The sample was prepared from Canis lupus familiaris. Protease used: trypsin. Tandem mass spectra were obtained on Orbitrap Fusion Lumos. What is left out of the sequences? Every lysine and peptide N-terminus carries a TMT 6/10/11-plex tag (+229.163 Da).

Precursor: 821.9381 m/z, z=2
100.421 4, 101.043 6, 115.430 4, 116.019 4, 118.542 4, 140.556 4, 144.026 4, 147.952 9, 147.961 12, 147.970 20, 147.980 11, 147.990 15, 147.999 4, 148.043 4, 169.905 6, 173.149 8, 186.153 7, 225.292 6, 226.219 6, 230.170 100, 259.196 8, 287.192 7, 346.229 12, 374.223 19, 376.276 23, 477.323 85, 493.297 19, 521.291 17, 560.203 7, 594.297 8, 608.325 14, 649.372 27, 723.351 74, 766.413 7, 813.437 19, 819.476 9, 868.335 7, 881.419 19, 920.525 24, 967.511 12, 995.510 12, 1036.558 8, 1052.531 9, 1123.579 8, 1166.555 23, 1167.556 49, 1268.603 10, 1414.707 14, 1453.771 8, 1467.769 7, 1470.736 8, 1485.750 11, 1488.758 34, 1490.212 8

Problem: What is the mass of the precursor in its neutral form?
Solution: 1641.862 Da, found by subtracting 1.00728 from the m/z and multiplying the difference by 2.

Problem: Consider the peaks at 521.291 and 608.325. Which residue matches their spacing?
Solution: A residue mass of 87.032, that of serine (S), matches the observed gap of 87.034.

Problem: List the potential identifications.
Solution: GSFSDTGLGDTK - confident, 99%

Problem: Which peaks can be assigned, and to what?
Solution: 230.170 -> tag ion, 259.196 -> a1, 287.192 -> b1, 346.229 -> a2, 374.223 -> b2, 376.276 -> y1, 477.323 -> y2, 493.297 -> a3, 521.291 -> b3, 608.325 -> b4, 649.372 -> y4, 723.351 -> b5, 819.476 -> y6, 881.419 -> b7, 920.525 -> y7, 1166.555 -> b10

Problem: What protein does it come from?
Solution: Thyroid hormone receptor associated protein 3 (THRAP3, A0A8C0P4V2), residues 377 to 388.

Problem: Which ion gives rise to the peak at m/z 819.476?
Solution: The signal at m/z 819.476 corresponds to y6, namely the last 6 residues (GLGDTK), charge 1+.